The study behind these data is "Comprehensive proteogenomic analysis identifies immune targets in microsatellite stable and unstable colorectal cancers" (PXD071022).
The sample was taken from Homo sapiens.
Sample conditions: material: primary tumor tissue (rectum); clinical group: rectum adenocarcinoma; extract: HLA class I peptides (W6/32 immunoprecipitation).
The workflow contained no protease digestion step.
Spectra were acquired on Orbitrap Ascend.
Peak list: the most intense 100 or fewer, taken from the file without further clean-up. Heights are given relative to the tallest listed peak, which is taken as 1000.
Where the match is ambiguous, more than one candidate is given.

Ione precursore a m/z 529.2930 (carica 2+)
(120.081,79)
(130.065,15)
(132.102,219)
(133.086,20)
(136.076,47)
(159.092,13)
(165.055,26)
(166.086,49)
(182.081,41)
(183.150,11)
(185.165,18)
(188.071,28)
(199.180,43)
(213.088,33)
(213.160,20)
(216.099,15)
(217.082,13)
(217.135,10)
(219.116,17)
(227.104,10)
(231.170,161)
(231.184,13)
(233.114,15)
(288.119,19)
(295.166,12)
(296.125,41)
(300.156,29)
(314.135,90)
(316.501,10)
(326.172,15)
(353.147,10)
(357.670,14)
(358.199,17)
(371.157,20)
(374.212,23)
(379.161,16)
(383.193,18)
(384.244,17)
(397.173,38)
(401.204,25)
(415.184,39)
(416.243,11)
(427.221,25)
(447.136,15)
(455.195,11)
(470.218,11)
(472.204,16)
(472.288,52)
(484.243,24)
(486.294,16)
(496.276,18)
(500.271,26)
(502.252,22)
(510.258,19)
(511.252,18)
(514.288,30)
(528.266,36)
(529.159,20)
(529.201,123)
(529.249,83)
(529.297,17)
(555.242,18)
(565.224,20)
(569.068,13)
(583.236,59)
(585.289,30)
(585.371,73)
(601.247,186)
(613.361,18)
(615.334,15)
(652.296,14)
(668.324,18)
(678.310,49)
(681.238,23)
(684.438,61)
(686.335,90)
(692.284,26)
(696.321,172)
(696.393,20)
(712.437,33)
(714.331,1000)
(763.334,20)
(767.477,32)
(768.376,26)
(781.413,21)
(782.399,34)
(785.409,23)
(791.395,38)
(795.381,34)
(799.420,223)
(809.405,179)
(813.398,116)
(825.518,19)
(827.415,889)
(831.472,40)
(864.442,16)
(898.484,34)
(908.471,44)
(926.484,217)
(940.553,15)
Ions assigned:
m/z 132.10: y1
m/z 183.15: a2
m/z 213.09: internal PD
m/z 213.16: y2-H2O
m/z 217.08: internal DT
m/z 231.17: y2
m/z 288.12: internal TGE
m/z 296.13: internal PDT-H2O
m/z 300.16: internal GEI
m/z 314.14: internal PDT
m/z 326.17: b3
m/z 401.20: internal TGEI
m/z 415.18: internal PDTT
m/z 427.22: b4
m/z 472.20: internal PDTTG
m/z 510.26: b5-H2O
m/z 529.30: precursor²⁺
m/z 585.29: b6
m/z 601.25: internal PDTTGE
m/z 613.36: y6-H2O
m/z 686.34: a7
m/z 696.32: b7-H2O
m/z 714.33: b7
m/z 799.42: a8
m/z 809.41: b8-H2O
m/z 827.42: b8
m/z 898.48: a9
m/z 908.47: b9-H2O
m/z 926.48: b9
Candidate: LPDTTGEIVL
Reliability: near certain
Modifications: none
Formula: C47H80N10O17
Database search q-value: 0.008
Observed mass: 1056.571 Da
Order taken from the database: L1-D3, T5-G6